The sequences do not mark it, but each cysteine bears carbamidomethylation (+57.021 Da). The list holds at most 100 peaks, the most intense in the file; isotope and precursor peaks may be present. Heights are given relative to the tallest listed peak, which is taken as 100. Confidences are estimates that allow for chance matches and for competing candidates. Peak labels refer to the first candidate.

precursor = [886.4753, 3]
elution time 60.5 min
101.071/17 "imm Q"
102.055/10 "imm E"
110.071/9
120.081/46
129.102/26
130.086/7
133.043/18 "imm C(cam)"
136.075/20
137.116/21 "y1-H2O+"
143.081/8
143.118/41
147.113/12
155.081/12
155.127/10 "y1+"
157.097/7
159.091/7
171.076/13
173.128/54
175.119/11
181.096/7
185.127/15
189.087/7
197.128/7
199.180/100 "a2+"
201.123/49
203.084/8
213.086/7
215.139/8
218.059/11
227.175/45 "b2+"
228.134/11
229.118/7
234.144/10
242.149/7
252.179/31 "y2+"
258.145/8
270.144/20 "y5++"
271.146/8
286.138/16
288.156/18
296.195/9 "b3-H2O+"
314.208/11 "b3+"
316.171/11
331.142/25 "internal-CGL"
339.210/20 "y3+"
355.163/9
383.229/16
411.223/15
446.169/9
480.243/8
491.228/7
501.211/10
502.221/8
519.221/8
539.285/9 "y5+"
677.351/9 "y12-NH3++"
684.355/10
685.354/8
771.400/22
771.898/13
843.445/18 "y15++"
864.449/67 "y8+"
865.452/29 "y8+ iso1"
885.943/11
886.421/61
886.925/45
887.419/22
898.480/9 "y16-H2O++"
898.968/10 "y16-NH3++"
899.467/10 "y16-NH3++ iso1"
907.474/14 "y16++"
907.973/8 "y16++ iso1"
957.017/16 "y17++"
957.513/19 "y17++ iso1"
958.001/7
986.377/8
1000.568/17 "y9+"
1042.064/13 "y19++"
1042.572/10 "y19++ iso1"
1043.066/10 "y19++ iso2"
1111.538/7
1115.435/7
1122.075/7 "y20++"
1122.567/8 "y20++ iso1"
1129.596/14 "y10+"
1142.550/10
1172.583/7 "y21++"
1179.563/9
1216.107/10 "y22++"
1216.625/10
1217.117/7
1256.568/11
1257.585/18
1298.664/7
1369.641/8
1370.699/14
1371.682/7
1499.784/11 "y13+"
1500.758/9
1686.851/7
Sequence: LLSTCGLVQSVELQEK[+8.0142]PDLAESPK[+8.0142]
Assignment confidence: confident
Calculated monoisotopic mass: 2656.3964 Da
Error: +2.9 ppm
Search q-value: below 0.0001
Neutral mass: 2656.404 Da

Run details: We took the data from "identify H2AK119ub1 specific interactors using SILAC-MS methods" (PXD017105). The sample material stems from Homo sapiens. Sample conditions: strain: HEK293T; material: nuclear extract pull-down; extract: mononucleosome pull-down, in-gel digest; bait: H2AK119ub1 mononucleosome and unmodified H2A mononucleosome mixed. Digestion of the proteins employed trypsin. These are HCD spectra acquired on Q Exactive.